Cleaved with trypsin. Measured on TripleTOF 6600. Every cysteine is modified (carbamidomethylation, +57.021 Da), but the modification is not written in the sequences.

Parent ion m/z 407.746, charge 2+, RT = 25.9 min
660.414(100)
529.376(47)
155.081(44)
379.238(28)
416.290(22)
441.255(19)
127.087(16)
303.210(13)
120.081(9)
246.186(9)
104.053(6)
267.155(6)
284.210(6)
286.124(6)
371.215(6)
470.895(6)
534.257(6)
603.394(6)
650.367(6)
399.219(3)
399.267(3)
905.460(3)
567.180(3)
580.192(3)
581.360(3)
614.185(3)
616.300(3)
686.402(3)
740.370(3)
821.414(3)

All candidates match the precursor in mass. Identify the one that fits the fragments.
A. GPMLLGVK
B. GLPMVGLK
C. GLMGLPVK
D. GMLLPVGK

Choice A, GPMLLGVK.

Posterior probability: 99%
Fragment annotation:
- 660.414: y6
- 529.376: y5
- 155.081: b2
- 379.238: y7++
- 416.290: y4
- 127.087: a2
- 246.186: y2
- 104.053: imm(M)
- 286.124: b3
- 399.267: y4-NH3